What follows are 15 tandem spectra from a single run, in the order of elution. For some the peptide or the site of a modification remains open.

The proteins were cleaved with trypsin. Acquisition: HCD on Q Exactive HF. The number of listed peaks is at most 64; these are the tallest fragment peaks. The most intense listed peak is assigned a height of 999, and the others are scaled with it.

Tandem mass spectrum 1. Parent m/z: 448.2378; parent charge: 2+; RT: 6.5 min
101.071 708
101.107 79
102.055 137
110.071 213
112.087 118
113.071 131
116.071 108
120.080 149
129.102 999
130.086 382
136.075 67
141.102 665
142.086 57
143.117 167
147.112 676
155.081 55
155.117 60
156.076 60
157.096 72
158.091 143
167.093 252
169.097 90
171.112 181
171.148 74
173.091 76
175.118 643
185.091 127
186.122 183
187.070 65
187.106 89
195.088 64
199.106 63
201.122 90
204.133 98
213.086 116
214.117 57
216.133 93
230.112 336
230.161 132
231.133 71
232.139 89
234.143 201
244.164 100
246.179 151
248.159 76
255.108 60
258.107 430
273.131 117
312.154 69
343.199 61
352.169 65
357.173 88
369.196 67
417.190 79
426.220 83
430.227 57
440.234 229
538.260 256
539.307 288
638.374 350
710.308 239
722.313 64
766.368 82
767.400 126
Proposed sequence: [Carbamidomethyl]-AEVVAHGR (prob. 70%); or none of these (prob. 30%)
Precursor neutral mass: 894.461 Da
Assigned peaks:
101.07 → a1
102.06 → imm(E)
110.07 → imm(H)
112.09 → imm(R-NH3)
158.09 → y1-NH3
175.12 → y1
230.11 → a2
232.14 → y2
258.11 → b2
352.17 → y3-NH3
357.17 → b3
369.20 → y3
440.23 → y4
539.31 → y5
638.37 → y6

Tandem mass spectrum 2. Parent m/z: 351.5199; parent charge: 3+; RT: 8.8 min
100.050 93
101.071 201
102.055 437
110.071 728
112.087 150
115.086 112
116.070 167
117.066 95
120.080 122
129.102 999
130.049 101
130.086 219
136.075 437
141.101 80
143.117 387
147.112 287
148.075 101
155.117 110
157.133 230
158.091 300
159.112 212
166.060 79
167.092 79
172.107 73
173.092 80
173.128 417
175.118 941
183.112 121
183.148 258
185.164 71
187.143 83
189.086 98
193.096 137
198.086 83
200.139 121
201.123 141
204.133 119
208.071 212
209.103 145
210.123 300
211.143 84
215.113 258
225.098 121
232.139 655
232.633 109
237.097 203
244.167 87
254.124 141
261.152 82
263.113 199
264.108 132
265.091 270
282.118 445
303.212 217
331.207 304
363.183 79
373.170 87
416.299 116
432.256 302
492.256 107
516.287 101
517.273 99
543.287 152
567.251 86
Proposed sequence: [Carbamidomethyl]-SHPIETVGR (prob. 40%); or SH[Carbamidomethyl]PIETVGR (prob. 35%); or none of these (prob. 25%)
Precursor neutral mass: 1051.538 Da
Assigned peaks (first sequence):
102.06 → imm(E)
110.07 → imm(H)
112.09 → imm(R-NH3)
117.07 → a1
158.09 → y1-NH3
175.12 → y1
215.11 → y2-NH3
232.14 → y2
254.12 → a2
264.11 → b2-H2O
282.12 → b2
331.21 → y3
432.26 → y4
492.26 → b4
543.29 → y5-H2O

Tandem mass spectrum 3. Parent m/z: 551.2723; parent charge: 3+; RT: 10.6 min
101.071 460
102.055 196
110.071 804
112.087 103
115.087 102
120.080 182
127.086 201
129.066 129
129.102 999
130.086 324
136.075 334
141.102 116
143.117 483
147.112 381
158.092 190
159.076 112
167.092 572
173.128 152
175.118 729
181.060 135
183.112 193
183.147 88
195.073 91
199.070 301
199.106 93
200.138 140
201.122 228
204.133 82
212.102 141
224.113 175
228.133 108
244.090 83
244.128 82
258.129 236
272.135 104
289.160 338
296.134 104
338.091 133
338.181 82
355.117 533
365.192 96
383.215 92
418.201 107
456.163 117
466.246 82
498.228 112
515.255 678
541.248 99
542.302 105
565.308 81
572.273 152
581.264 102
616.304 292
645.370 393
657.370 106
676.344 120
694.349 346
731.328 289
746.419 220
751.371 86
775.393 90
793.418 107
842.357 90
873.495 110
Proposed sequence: [Carbamidomethyl]-IGHTVEVQDTPENR (prob. 60%); or IGH[Carbamidomethyl]TVEVQDTPENR (prob. 15%); or none of these (prob. 25%)
Precursor neutral mass: 1650.795 Da
Assigned peaks (first sequence):
101.07 → imm(Q)
102.06 → imm(E)
110.07 → imm(H)
112.09 → imm(R-NH3)
143.12 → a1
158.09 → y1-NH3
175.12 → y1
200.14 → a2
228.13 → b2
258.13 → y4(2+)
272.14 → y2-NH3
289.16 → y2
296.13 → int(GHT)
338.18 → int(HTV)
365.19 → b3
418.20 → y3
498.23 → y4-NH3
515.26 → y4
565.31 → b5
616.30 → y5
676.34 → b6-H2O
694.35 → b6
731.33 → y6
793.42 → b7
842.36 → y7-NH3

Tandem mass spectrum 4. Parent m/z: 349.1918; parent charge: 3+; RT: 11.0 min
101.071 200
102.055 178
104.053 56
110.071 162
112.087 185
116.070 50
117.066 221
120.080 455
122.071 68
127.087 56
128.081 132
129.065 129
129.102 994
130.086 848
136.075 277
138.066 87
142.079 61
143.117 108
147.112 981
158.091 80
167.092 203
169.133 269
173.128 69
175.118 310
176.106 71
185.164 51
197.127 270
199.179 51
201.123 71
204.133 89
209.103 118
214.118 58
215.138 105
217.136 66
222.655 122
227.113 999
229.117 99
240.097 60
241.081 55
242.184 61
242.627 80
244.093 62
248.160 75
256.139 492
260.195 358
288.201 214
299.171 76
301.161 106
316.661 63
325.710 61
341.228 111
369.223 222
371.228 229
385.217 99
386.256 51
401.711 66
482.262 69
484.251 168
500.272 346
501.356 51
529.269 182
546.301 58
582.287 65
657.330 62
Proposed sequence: [Carbamidomethyl]-SRLDQELK (prob. 60%); or none of these (prob. 40%)
Precursor neutral mass: 1044.554 Da
Assigned peaks:
101.07 → imm(Q)
102.06 → imm(E)
112.09 → imm(R-NH3)
117.07 → a1
129.10 → y1-H2O
130.09 → y1-NH3
142.08 → b2-H2O(2+)
147.11 → y1
242.18 → y2-H2O
260.20 → y2
301.16 → b2
316.66 → y5(2+)
371.23 → y3-H2O
385.22 → int(RLD)
500.27 → y4-NH3
529.27 → b4
657.33 → b5

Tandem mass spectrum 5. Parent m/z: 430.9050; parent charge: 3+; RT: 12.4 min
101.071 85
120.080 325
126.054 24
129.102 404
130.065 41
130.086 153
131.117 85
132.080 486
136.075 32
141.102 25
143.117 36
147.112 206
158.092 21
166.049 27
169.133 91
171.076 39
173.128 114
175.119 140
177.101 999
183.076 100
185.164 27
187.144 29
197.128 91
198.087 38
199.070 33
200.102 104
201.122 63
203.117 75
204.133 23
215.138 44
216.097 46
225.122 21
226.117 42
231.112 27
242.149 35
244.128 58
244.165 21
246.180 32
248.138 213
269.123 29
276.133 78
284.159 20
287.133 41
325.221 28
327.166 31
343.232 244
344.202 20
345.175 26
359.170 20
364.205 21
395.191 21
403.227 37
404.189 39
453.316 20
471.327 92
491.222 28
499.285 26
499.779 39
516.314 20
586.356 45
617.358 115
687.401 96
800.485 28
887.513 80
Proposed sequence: [Carbamidomethyl]-FAQSLTDKPVK (prob. 70%); or none of these (prob. 30%)
Precursor neutral mass: 1289.693 Da
Assigned peaks:
101.07 → imm(Q)
120.08 → imm(F)
129.10 → y1-H2O
130.09 → y1-NH3
147.11 → y1
169.13 → int(PV-CO)
173.13 → int(SL-CO)
177.10 → a1
187.14 → int(LT-CO)
197.13 → int(PV)
198.09 → int(QS-H2O)
200.10 → int(AQ)
201.12 → int(SL)
215.14 → int(LT)
216.10 → int(QS)
244.13 → int(DK)
246.18 → y2
248.14 → a2
269.12 → int(AQS-H2O)
276.13 → b2
287.13 → int(AQS)
325.22 → y3-H2O
327.17 → int(TDK-H2O)
343.23 → y3
344.20 → y6(2+)
345.18 → int(TDK)
404.19 → b3
453.32 → y4-H2O
471.33 → y4
491.22 → b4
499.29 → y9-H2O(2+)
499.78 → y9-NH3(2+)
586.36 → y5
687.40 → y6
800.49 → y7
887.51 → y8

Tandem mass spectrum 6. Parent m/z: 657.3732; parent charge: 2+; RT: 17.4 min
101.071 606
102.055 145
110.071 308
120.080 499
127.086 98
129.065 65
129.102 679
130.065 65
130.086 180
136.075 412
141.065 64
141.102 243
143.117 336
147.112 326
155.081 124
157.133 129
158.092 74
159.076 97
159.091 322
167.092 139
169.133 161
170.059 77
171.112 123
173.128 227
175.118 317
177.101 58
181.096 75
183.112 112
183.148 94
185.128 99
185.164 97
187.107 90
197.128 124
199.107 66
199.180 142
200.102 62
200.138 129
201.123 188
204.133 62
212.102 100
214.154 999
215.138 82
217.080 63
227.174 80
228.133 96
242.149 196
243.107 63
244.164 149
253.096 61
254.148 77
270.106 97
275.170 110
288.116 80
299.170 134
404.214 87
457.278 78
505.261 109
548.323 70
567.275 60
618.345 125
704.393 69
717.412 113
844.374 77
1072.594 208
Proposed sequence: [Carbamidomethyl]-ALGANLVLTEGAK (prob. 90%)
Calculated monoisotopic mass: 1312.7351 Da; Precursor mass error: -2.4 ppm; Intensity explained: 44%; Bond coverage: 9 of 12; Precursor neutral mass: 1312.732 Da
Assigned peaks:
101.07 → a1
102.06 → imm(E)
129.07 → b1
129.10 → y1-H2O
130.09 → y1-NH3
147.11 → y1
200.14 → y2-H2O
201.12 → y2-NH3
214.15 → a2
242.15 → b2
243.11 → int(GAN)
270.11 → int(TEG-H2O)
275.17 → y3
288.12 → int(TEG)
299.17 → b3
404.21 → y4
505.26 → y5
618.35 → y6
717.41 → y7
1072.59 → y11

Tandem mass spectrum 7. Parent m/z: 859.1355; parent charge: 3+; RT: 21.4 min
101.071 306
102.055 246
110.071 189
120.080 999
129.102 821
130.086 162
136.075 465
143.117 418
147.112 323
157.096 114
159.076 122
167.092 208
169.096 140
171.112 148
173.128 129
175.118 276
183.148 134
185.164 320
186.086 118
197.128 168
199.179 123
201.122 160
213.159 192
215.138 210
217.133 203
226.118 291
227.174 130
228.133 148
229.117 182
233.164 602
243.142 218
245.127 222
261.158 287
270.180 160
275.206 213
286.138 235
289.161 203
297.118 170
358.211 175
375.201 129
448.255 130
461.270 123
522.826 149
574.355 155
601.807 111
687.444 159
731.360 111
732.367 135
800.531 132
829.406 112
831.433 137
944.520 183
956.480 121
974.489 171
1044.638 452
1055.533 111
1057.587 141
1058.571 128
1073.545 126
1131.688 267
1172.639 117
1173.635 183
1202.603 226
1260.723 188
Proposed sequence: FINKPETGSVELESPFILLADKK (prob. 99%)
Calculated monoisotopic mass: 2574.3945 Da; Precursor mass error: -3.8 ppm; Intensity explained: 46%; Bond coverage: 14 of 22; Precursor neutral mass: 2574.385 Da
Assigned peaks:
102.06 → imm(E)
120.08 → imm(F)
129.10 → y1-H2O
130.09 → y1-NH3
147.11 → y1
233.16 → a2
261.16 → b2
275.21 → y2
358.21 → int(PFI)
375.20 → b3
461.27 → y4
522.83 → y9(2+)
574.36 → y5
601.81 → b11(2+)
687.44 → y6
800.53 → y7
956.48 → b9-H2O
974.49 → b9
1044.64 → y9
1055.53 → b10-H2O
1073.55 → b10
1131.69 → y10
1202.60 → b11
1260.72 → y11

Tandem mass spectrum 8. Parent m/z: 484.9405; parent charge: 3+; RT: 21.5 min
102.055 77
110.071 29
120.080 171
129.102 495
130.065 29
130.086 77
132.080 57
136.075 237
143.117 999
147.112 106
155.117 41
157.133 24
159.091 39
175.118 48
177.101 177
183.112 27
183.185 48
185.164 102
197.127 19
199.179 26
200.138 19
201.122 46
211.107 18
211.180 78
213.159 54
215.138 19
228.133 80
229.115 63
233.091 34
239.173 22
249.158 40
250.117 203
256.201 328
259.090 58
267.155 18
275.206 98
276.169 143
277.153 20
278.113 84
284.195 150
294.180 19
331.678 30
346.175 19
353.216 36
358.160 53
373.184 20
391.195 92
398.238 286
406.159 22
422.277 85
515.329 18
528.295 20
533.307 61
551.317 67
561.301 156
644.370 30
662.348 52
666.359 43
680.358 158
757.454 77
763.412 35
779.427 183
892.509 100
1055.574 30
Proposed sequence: [Carbamidomethyl]-LINYLVEEFKK (prob. 75%); or none of these (prob. 25%)
Precursor neutral mass: 1451.800 Da
Assigned peaks:
102.06 → imm(E)
120.08 → imm(F)
129.10 → y1-H2O
130.09 → y1-NH3
136.08 → imm(Y)
143.12 → a1
147.11 → y1
185.16 → int(LV-CO)
200.14 → int(IN-CO)
201.12 → int(VE-CO)
211.11 → int(VE-H2O)
213.16 → int(LV)
228.13 → int(IN)
229.12 → int(VE)
249.16 → int(YL-CO)
250.12 → int(NY-CO)
256.20 → a2
259.09 → int(EE)
267.16 → y4-H2O(2+)
275.21 → y2
276.17 → int(FK)
277.15 → int(YL)
278.11 → int(NY)
284.20 → b2
331.68 → y5-H2O(2+)
358.16 → int(VEE)
391.20 → int(INY)
398.24 → b3
406.16 → int(EEF)
422.28 → y3
528.30 → y8(2+)
533.31 → y4-H2O
551.32 → y4
561.30 → b4
662.35 → y5-H2O
680.36 → y5
779.43 → y6
892.51 → y7
1055.57 → y8

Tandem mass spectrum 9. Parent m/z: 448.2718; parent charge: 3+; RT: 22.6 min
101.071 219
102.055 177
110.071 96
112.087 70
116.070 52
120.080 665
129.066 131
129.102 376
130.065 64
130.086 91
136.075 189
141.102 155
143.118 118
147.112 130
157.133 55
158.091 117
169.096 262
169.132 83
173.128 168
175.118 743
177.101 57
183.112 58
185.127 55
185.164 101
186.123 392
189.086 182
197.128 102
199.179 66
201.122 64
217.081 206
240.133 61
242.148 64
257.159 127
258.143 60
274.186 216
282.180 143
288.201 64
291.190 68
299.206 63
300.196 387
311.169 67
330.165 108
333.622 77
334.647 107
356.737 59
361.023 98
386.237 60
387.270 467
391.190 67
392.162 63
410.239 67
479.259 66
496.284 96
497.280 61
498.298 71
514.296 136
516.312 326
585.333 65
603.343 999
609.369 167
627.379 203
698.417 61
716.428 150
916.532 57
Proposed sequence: GALK[Carbamidomethyl]SILSELVR (prob. 40%); or [Carbamidomethyl]-GALKSILSELVR (prob. 35%); or none of these (prob. 25%)
Precursor neutral mass: 1341.794 Da
Assigned peaks (first sequence):
101.07 → a2
102.06 → imm(E)
112.09 → imm(R-NH3)
129.07 → b2
157.13 → int(AL-CO)
158.09 → y1-NH3
173.13 → int(SI-CO)
175.12 → y1
183.11 → int(SI-H2O)
185.13 → int(AL)
189.09 → int(SE-CO)
201.12 → int(SI)
217.08 → int(SE)
242.15 → b3
257.16 → y2-NH3
274.19 → y2
299.21 → int(LK[Carbamidomethyl])
330.17 → int(LSE)
386.24 → int(LK[Carbamidomethyl]S)
387.27 → y3
410.24 → b4-NH3
496.28 → b5-H2O
498.30 → y4-H2O
514.30 → b5
516.31 → y4
585.33 → y5-H2O
603.34 → y5
609.37 → b6-H2O
627.38 → b6
698.42 → y6-H2O
716.43 → y6

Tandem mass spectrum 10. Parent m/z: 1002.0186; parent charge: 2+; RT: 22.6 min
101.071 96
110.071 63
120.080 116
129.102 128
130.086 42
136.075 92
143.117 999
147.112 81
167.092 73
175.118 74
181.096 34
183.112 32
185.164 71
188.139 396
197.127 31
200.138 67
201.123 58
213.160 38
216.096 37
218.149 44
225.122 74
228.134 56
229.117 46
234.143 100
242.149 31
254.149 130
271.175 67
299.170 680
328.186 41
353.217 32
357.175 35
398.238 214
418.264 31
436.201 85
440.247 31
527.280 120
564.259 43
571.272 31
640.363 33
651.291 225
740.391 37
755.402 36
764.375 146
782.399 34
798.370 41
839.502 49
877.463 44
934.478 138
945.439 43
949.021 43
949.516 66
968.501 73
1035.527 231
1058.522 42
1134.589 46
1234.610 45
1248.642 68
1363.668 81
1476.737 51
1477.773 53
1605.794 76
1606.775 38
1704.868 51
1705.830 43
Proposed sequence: [Carbamidomethyl]-LQVELDNVTGLLSQSDSK (prob. 70%); or none of these (prob. 30%)
Precursor neutral mass: 2002.023 Da
Assigned peaks:
101.07 → imm(Q)
129.10 → y1-H2O
130.09 → y1-NH3
143.12 → a1
147.11 → y1
183.11 → int(VT-H2O)
200.14 → int(QV-CO)
201.12 → int(VT)
216.10 → int(SQ)
228.13 → int(QV)
229.12 → int(VE)
234.14 → y2
271.18 → a2
299.17 → b2
357.18 → int(QVE)
398.24 → b3
436.20 → y4
527.28 → b4
564.26 → y5
640.36 → b5
651.29 → y6
764.38 → y7
877.46 → y8
934.48 → y9
968.50 → b8
1035.53 → y10
1134.59 → y11
1248.64 → y12
1363.67 → y13
1476.74 → y14
1605.79 → y15
1704.87 → y16

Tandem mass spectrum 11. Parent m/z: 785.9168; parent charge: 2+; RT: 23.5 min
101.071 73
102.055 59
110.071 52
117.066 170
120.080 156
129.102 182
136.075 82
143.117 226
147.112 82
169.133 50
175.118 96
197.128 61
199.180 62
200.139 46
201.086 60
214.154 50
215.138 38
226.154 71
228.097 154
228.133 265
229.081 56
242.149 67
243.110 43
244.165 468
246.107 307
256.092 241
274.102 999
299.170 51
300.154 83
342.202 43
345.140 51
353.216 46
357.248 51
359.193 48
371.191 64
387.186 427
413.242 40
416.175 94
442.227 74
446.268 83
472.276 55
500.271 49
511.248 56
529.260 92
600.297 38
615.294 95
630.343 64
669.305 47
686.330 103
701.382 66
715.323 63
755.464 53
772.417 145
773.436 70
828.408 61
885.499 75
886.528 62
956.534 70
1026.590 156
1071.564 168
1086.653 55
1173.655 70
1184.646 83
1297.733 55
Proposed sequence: [Carbamidomethyl]-SELIDAIAASADIPK (prob. 70%); or none of these (prob. 30%)
Precursor neutral mass: 1569.819 Da
Assigned peaks:
102.06 → imm(E)
117.07 → a1
129.10 → y1-H2O
147.11 → y1
226.15 → y2-H2O
244.17 → y2
246.11 → a2
256.09 → b2-H2O
274.10 → b2
300.15 → int(IDA)
342.20 → int(LID)
345.14 → int(ASAD)
357.25 → y3
359.19 → a3
371.19 → int(DAIA)
387.19 → b3
472.28 → y4
500.27 → b4
615.29 → b5
630.34 → y6
686.33 → b6
701.38 → y7
772.42 → y8
885.50 → y9
956.53 → y10
1071.56 → y11
1184.65 → y12
1297.73 → y13

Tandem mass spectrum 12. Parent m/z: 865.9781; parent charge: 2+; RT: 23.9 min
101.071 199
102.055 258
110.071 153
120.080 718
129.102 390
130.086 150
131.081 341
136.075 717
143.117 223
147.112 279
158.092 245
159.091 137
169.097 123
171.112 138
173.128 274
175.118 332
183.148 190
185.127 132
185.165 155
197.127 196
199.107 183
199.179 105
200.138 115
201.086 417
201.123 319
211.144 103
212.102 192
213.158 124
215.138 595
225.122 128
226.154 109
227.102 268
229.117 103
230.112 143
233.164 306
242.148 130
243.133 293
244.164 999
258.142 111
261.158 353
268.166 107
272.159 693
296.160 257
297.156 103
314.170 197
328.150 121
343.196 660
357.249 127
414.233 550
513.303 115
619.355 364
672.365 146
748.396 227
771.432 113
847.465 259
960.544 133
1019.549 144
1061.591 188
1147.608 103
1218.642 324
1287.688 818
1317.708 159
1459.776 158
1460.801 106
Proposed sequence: [Carbamidomethyl]-TLAAVAQTFVNNSPLK (prob. 30%); or none of these (prob. 70%)
Precursor neutral mass: 1729.942 Da
Assigned peaks:
101.07 → imm(Q)
120.08 → imm(F)
129.10 → y1-H2O
130.09 → y1-NH3
131.08 → a1
147.11 → y1
242.15 → int(AAV)
244.16 → a2
272.16 → b2
343.20 → b3
357.25 → y3
414.23 → b4
513.30 → b5
672.37 → y6
771.43 → y7
1019.55 → y9
1147.61 → y10
1218.64 → y11
1317.71 → y12
1459.78 → y14

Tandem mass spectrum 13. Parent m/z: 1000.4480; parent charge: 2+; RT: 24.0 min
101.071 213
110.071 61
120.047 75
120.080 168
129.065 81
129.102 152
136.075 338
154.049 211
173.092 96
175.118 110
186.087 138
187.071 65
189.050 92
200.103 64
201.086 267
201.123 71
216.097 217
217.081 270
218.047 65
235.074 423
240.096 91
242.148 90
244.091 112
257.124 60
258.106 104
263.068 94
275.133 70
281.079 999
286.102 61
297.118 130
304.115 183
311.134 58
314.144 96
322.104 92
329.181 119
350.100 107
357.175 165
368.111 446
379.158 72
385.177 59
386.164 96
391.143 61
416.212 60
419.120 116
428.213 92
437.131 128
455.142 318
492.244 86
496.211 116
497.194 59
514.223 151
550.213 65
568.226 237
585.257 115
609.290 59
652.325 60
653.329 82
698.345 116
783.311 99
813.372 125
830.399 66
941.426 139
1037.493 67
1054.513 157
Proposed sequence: AEGQQALDQLYSQLSSM[Oxidation]D (prob. 99%)
Calculated monoisotopic mass: 1998.8841 Da; Precursor mass error: -1.3 ppm; Intensity explained: 80%; Bond coverage: 14 of 17; Precursor neutral mass: 1998.881 Da
Assigned peaks:
101.07 → imm(Q)
136.08 → imm(Y)
173.09 → a2
186.09 → int(GQ)
187.07 → int(EG)
200.10 → int(QA)
201.09 → b2
201.12 → int(LS)
216.10 → int(SQ)
217.08 → y2-CH4SO
235.07 → int(SM[Oxidation])
240.10 → b3-H2O
242.15 → int(QL)
244.09 → int(DQ)
257.12 → int(QQ)
258.11 → b3
263.07 → y2-H2O
281.08 → y2
304.12 → y3-CH4SO
314.14 → int(GQQ)
322.10 → int(SSM[Oxidation])
329.18 → int(SQL)
350.10 → y3-H2O
357.18 → int(LDQ)
368.11 → y3
379.16 → int(YSQ)
386.16 → b4
391.14 → y4-CH4SO
416.21 → int(SQLS)
428.21 → int(QALD)
437.13 → y4-H2O
455.14 → y4
492.24 → int(QLYS)
496.21 → b5-H2O
497.19 → b5-NH3
514.22 → b5
550.21 → y5-H2O
568.23 → y5
585.26 → b6
698.35 → b7
783.31 → y7
813.37 → b8
941.43 → b9
1037.49 → b10-NH3
1054.51 → b10

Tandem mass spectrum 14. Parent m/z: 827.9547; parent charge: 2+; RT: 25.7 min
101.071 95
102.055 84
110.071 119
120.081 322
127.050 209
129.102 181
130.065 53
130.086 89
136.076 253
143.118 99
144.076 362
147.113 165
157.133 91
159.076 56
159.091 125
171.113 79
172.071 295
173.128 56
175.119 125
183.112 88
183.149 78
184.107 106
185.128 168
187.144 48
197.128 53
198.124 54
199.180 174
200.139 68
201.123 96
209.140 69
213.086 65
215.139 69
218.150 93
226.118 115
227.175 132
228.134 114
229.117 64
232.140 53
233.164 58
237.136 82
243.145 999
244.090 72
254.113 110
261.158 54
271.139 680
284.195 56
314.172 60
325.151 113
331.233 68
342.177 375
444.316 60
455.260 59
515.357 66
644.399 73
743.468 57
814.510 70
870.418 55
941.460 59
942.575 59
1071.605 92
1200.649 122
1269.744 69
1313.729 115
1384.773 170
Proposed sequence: [Carbamidomethyl]-NVALEEQAVEALLAK (prob. 85%); or none of these (prob. 15%)
Calculated monoisotopic mass: 1653.8938 Da; Precursor mass error: +0.7 ppm; Intensity explained: 68%; Bond coverage: 14 of 14; Precursor neutral mass: 1653.895 Da
Assigned peaks:
101.07 → imm(Q)
102.06 → imm(E)
129.10 → y1-H2O
130.09 → y1-NH3
143.12 → int(VA-CO)
144.08 → a1
147.11 → y1
157.13 → int(AL-CO)
171.11 → int(VA)
172.07 → b1
185.13 → int(AL)
199.18 → int(LL-CO)
200.14 → y2-H2O
201.12 → y2-NH3
218.15 → y2
227.18 → int(LL)
229.12 → int(VE)
243.15 → a2
254.11 → b2-NH3
271.14 → b2
284.20 → int(VAL)
314.17 → int(ALE)
325.15 → b3-NH3
331.23 → y3
342.18 → b3
444.32 → y4
455.26 → b4
515.36 → y5
644.40 → y6
743.47 → y7
814.51 → y8
942.58 → y9
1071.61 → y10
1200.65 → y11
1313.73 → y12
1384.77 → y13

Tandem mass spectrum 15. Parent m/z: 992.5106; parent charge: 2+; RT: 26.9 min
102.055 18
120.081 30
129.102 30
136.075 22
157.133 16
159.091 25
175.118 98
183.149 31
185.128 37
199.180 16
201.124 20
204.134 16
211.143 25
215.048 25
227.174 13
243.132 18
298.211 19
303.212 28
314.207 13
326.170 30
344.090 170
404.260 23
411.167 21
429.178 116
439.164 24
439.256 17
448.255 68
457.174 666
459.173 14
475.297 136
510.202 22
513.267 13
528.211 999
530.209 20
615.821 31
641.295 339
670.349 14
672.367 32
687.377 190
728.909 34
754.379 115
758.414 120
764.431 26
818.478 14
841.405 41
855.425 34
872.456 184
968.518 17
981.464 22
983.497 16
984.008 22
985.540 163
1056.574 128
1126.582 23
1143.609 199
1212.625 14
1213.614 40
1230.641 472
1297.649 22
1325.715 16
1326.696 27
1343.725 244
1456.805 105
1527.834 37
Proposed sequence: C[Pyro-carbamidomethyl]AELALLSSALNAPDATKR (prob. 75%); or none of these (prob. 25%)
Precursor neutral mass: 1983.007 Da
Assigned peaks:
102.06 → imm(E)
157.13 → int(LA-CO)
175.12 → y1
185.13 → int(LA)
199.18 → int(LL-CO)
201.12 → int(LS)
215.05 → b2
227.17 → int(LL)
243.13 → int(EL)
298.21 → int(LAL)
303.21 → y2
314.21 → int(LLS)
344.09 → b3
404.26 → y3
429.18 → a4
439.16 → b4-H2O
457.17 → b4
475.30 → y4
510.20 → b5-H2O
513.27 → int(PDATK)
528.21 → b5
615.82 → y12(2+)
641.30 → b6
670.35 → y6-NH3
672.37 → y13(2+)
687.38 → y6
728.91 → y14(2+)
754.38 → b7
758.41 → y7
764.43 → y15(2+)
841.41 → b8
855.43 → y8-NH3
872.46 → y8
968.52 → y9-NH3
981.46 → b10-H2O
983.50 → precursor-H2O(2+)
985.54 → y9
1056.57 → y10
1126.58 → y11-NH3
1143.61 → y11
1212.63 → y12-H2O
1213.61 → y12-NH3
1230.64 → y12
1297.65 → b13
1325.72 → y13-H2O
1326.70 → y13-NH3
1343.73 → y13
1456.81 → y14
1527.83 → y15